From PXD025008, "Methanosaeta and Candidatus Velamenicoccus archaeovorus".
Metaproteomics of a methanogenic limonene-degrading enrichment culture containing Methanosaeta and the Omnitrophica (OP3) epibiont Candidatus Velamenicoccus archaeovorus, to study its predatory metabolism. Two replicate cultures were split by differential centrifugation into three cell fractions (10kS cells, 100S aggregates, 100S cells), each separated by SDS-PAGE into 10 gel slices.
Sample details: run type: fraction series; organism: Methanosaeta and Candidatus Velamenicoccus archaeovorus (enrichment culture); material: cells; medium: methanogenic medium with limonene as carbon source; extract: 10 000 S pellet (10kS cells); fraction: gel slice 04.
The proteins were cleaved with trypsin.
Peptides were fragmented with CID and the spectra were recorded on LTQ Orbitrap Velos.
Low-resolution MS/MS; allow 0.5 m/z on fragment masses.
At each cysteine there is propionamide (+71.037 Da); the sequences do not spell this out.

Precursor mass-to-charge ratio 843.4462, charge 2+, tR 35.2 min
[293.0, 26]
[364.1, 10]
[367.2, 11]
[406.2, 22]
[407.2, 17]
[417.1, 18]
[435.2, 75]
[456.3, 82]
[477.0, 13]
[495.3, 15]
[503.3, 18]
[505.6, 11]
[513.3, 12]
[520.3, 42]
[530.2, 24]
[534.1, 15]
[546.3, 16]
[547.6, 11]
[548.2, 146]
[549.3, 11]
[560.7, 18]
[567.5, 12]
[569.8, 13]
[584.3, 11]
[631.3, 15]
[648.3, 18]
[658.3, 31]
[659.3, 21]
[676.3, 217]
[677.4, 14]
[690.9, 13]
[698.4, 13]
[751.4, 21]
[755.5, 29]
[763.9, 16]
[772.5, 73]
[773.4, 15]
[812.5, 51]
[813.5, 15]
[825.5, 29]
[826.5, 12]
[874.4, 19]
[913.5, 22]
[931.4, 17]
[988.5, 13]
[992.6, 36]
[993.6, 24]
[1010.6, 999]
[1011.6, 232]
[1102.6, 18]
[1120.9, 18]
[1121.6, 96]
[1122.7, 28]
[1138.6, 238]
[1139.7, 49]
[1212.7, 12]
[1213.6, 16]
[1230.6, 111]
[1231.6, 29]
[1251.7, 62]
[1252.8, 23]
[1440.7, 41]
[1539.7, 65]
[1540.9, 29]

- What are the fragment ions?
  y4	456.3
y5	584.3
y6	698.4
y8	812.5
y10	1010.6
y11	1138.6
y12	1251.7
y14++	772.5
b4	435.2
b5	548.2
b6	676.3
b8	874.4
b9	931.4
b12	1230.6
b14	1440.7
b15	1539.7
y10-H2O	992.6
y11-NH3	1121.6
b5-H2O	530.2
b6-H2O	658.3
a5	520.3
b5 M+1	549.3
b6 M+1	677.4
y8 M+1	813.5
y10-H2O M+1	993.6
y10 M+1	1011.6
y11-NH3 M+1	1122.7
y11 M+1	1139.7
b12 M+1	1231.6
y12 M+1	1252.8
b15 M+1	1540.9

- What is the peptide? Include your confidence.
  AAYEIQPTGGNQPIVK, 99%

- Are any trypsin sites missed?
  Missed sites: 0.

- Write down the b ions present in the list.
  b4, b5, b6, b8, b9, b12, b14 and b15.